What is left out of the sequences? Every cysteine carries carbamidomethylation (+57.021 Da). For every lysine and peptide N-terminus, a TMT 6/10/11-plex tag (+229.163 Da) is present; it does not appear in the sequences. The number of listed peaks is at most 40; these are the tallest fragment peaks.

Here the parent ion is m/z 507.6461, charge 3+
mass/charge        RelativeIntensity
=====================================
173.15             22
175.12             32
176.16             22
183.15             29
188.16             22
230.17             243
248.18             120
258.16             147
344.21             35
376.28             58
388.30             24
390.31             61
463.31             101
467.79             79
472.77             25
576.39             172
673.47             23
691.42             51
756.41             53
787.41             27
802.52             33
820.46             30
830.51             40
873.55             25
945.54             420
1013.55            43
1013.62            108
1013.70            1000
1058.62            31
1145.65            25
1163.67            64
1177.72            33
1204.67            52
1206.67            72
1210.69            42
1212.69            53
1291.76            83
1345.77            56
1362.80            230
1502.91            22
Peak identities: y1 +K (376.28); y2 +S (463.31); y3 +I (576.39); y4 +D (691.42); y5 +E (820.46); y6 +K (1177.72); b1 +N (344.21); b3 +KE (830.51); b4 +D (945.54); b5 +I (1058.62); b6 +S (1145.65); a2 (673.47); a3 (802.52); intact tag (230.17)
Candidate peptides: {"NKEDISK": "confident"}
Molecular formula: C58[13C]12H120N13[15N]3O20; Theoretical neutral mass: 1519.9178 Da; Precursor error: -0.9 ppm; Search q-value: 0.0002; From protein: Type VII secretion system accessory factor EsaA (esaA, Q99WU3); Protein positions: 663-669; Species: Staphylococcus aureus; Observed mass: 1519.916 Da; Order taken from the database: none

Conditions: Origin (species): Staphylococcus aureus. Sample details: tmt mix: ticagrelor doses and temperatures (2D thermal proteome profiling). Protein digestion was performed with trypsin. Acquisition instrument: Q Exactive.